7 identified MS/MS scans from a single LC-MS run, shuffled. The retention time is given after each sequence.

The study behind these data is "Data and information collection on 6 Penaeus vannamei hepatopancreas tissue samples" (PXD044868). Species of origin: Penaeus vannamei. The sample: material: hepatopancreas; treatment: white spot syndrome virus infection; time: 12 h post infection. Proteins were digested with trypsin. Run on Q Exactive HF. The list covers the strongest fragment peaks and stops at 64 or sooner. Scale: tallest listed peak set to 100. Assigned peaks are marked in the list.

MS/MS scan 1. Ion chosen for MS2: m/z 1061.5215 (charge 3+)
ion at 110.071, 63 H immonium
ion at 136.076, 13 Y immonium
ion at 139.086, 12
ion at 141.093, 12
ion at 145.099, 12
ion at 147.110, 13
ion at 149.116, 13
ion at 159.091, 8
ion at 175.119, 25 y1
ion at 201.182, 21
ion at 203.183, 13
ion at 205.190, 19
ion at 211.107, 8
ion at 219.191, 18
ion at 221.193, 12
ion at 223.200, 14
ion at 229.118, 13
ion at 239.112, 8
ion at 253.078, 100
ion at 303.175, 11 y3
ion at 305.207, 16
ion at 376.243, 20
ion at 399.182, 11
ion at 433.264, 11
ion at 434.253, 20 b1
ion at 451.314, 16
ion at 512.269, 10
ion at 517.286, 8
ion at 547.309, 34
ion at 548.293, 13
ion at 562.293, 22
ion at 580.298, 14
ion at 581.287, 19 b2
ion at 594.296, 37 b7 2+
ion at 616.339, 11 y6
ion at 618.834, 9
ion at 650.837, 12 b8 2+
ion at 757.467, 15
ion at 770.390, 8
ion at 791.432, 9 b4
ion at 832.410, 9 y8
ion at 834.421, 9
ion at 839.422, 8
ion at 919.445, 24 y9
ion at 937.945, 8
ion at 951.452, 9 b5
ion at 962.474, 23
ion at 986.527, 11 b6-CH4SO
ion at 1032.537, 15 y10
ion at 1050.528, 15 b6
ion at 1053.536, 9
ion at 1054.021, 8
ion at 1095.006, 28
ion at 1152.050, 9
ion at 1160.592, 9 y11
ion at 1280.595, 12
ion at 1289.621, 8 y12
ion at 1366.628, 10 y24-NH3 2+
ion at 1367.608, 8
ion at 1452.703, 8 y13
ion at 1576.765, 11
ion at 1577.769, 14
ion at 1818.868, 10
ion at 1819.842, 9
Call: (itraq8)-EM(ox)PLC(cam)VHLVSDEYEQLSSEALEAGR
Confidence: 0.90
Eluted at 53.3 min

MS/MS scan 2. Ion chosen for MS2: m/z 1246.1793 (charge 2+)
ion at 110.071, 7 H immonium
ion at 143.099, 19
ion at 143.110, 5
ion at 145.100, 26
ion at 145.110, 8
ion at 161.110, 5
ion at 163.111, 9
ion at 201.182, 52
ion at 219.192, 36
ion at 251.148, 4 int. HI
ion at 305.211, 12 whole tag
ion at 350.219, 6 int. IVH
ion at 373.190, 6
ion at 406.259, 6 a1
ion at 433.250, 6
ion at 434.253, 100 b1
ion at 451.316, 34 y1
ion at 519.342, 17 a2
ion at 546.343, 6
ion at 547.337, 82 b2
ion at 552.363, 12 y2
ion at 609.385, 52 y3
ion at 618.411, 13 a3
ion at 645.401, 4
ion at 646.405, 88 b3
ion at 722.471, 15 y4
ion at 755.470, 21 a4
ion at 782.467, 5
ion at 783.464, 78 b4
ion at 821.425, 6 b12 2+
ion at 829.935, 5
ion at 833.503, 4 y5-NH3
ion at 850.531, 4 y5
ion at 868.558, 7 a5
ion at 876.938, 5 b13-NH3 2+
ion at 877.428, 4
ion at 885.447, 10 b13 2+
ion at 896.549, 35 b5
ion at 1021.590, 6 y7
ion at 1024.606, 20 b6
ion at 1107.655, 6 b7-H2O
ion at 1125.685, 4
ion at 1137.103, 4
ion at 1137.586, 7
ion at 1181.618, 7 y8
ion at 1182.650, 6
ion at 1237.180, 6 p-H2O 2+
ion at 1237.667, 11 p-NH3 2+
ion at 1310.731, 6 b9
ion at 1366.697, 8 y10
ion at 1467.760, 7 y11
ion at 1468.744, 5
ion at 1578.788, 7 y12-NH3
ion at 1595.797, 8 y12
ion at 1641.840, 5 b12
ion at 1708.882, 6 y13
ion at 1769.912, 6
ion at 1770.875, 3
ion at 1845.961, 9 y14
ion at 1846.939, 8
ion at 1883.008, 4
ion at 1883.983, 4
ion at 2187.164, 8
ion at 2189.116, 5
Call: (itraq8)-EIVHIQTGQC(cam)GNQIGTK(itraq8)
Confidence: 0.99
Eluted at 32.0 min

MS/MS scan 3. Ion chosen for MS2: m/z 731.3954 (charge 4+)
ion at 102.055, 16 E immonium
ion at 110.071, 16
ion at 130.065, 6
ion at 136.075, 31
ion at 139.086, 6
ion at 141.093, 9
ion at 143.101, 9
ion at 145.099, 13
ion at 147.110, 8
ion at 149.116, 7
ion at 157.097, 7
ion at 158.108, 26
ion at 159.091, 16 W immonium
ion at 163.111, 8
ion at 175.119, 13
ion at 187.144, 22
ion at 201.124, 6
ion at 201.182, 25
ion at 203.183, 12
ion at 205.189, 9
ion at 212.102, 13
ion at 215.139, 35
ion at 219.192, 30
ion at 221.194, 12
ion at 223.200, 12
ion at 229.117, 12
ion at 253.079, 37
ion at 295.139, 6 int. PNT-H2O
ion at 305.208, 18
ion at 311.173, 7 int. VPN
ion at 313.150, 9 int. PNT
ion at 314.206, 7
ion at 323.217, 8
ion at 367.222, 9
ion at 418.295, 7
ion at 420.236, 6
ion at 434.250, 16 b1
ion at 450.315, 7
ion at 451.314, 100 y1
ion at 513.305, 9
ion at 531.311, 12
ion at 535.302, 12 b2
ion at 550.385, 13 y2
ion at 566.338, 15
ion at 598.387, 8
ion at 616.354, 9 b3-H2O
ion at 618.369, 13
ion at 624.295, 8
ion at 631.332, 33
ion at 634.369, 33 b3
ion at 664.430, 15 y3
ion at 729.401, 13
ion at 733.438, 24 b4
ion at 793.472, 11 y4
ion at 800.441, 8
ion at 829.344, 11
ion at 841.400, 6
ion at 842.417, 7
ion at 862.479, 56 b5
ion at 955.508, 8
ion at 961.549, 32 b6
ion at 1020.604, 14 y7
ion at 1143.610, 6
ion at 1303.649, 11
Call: (itraq8)-ETVVEVPNTTWNDIGGLENVK(itraq8)
Confidence: 0.99
Eluted at 50.5 min

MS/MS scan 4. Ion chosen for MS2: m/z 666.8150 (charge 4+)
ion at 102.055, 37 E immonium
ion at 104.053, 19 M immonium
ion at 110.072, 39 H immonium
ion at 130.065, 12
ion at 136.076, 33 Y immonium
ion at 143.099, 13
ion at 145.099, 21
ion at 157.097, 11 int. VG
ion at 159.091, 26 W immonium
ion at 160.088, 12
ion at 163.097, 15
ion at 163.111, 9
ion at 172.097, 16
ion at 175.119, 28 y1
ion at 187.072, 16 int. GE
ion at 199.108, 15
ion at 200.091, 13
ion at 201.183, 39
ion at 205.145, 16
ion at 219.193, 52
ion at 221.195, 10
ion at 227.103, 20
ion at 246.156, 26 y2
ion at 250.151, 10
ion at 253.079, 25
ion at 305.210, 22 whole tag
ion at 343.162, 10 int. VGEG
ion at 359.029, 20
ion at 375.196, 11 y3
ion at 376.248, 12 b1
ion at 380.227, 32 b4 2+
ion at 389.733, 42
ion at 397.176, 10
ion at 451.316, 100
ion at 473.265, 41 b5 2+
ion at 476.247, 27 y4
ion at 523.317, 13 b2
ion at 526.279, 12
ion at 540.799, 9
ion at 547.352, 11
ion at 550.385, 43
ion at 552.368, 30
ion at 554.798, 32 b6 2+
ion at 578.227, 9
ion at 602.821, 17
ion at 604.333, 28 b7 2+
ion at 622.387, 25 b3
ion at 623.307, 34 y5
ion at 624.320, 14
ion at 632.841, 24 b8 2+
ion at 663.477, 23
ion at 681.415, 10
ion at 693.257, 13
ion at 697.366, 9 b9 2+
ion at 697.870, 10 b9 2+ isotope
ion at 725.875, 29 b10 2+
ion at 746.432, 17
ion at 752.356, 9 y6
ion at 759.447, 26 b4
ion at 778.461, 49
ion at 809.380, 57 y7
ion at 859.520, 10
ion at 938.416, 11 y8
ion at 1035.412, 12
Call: (itraq8)-AFVHWYVGEGM(ox)EEGEFTEAR
Confidence: 0.99
Eluted at 46.5 min

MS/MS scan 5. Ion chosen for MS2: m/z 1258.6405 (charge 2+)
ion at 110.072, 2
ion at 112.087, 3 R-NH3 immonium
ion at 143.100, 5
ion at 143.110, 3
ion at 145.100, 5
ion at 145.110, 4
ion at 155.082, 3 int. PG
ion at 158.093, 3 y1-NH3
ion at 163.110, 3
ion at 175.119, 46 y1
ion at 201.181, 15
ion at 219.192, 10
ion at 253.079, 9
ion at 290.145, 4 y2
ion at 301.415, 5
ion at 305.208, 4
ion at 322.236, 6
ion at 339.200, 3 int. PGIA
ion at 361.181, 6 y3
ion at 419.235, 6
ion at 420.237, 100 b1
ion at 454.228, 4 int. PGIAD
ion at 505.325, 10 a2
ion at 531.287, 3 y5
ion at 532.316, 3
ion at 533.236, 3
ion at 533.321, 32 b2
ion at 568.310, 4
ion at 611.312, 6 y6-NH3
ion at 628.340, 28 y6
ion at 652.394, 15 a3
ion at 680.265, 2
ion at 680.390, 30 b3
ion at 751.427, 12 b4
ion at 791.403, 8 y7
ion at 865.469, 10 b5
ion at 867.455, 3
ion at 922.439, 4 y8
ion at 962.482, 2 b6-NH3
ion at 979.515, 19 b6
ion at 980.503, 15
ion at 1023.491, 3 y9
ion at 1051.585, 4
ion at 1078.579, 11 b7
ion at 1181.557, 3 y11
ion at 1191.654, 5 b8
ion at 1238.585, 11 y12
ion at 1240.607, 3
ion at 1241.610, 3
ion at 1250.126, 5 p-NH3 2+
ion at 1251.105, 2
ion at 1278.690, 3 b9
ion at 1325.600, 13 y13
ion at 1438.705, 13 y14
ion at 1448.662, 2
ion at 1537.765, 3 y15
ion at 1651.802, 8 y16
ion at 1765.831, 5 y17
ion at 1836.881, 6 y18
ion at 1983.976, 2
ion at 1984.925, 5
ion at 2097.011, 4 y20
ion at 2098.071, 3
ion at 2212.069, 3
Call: (itraq8)-DLFANNVLSGGTTMYPGIADR
Confidence: 0.99
Eluted at 53.0 min

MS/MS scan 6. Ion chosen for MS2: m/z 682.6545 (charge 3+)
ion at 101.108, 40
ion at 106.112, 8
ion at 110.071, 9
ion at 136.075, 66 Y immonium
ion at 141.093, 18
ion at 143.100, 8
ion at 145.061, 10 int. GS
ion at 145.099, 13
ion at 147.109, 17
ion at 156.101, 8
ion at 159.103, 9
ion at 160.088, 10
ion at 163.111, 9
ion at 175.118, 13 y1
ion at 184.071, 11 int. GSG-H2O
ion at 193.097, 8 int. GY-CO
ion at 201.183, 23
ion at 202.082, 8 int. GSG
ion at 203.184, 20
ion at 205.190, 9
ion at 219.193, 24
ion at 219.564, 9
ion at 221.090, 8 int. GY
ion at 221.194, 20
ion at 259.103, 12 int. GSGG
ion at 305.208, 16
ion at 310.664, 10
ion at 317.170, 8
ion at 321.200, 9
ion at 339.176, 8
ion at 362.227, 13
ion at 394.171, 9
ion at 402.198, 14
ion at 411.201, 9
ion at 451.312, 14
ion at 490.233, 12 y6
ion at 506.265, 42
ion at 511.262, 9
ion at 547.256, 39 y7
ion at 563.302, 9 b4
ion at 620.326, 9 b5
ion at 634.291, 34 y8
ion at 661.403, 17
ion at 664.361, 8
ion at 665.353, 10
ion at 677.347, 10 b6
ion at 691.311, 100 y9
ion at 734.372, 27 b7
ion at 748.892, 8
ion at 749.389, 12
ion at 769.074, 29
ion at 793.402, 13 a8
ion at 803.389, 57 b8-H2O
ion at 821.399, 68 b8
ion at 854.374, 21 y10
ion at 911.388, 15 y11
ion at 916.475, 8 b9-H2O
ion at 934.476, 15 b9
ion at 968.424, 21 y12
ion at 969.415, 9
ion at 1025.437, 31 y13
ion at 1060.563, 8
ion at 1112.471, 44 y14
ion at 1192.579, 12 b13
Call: (itraq8)-GGSGGGGSISGGGYGSGGGSGGR
Confidence: 0.99
Eluted at 19.0 min

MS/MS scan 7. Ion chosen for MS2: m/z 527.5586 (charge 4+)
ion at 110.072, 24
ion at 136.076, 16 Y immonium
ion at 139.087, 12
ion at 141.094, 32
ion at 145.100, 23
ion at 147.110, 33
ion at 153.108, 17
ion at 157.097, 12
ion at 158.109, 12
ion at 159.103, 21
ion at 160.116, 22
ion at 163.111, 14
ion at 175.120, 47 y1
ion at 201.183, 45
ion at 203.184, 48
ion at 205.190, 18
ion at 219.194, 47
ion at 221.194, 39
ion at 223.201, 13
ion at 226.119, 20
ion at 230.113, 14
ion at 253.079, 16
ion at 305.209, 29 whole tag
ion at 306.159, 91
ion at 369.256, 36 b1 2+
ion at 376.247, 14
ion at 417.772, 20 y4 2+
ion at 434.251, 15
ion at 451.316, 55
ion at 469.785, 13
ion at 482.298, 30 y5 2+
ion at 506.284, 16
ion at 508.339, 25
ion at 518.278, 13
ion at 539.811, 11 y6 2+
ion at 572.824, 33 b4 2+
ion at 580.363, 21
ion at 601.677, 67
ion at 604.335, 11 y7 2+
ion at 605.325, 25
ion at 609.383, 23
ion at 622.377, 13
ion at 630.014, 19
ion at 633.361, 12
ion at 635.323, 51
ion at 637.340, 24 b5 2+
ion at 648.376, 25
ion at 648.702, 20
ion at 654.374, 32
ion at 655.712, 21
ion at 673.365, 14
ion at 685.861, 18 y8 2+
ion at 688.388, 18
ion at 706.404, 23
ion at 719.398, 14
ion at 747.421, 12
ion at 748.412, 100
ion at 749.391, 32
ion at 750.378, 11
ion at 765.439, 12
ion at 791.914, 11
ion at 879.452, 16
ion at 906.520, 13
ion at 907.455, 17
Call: (itraq8)-K(itraq8)YEDEINK(itraq8)R
Confidence: 0.98
Eluted at 24.1 min